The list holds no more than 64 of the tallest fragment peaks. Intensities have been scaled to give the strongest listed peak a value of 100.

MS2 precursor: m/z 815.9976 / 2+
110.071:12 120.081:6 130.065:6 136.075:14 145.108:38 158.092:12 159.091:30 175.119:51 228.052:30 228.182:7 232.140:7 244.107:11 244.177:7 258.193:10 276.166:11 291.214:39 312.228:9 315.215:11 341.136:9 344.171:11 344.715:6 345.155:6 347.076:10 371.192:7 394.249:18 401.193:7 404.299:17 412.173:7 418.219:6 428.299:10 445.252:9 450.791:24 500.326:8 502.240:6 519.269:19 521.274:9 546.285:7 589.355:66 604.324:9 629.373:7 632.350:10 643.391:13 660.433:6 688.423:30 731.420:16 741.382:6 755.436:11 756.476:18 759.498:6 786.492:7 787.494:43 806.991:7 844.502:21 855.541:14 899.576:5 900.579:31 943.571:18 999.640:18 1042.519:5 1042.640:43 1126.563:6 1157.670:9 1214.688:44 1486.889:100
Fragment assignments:
y1 175.119
y3 418.219
y4 519.269
y5 632.350
y6 731.420
y7 844.502
y8 943.571
y9 1042.640
y10 1157.670
y11 1214.688
b3 589.355
b4 688.423
b5 787.494
b6 900.579
b6(2+) 450.791
b7 999.640
b7(2+) 500.326
y1-NH3 158.092
y2-NH3 344.171
y3-NH3 401.193
y4-NH3 502.240
a4 660.433
a5 759.498
parent-H2O(2+) 806.991
internal GW 244.107
internal VVI 312.228
internal TGW 345.155
internal GDVV 371.192
W immonium 159.091
whole tag 145.108
Interpretation: [+144.1021]-K[+144.1021]GDVVIVLTGWR
Estimated probability: 99%
PTMs: an iTRAQ 4-plex tag on the N-terminus and an iTRAQ 4-plex tag on K1 | Theoretical neutral mass: 1629.9810 Da | Precursor error: -0.2 ppm | Intensity explained: 57% | Bond coverage: 10 of 11 | Protein: Pyruvate kinase PKM (Pkm, P52480) | Organism: Mus musculus | Observed mass: 1629.981 Da | Order taken from the database: G10-W11

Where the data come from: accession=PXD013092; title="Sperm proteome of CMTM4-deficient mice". The sample was prepared from Mus musculus. The sample: material: sperm; itraq mix: Cmtm4 knockout and wild type. Digestion enzyme: trypsin. Tandem mass spectra were obtained on Q Exactive.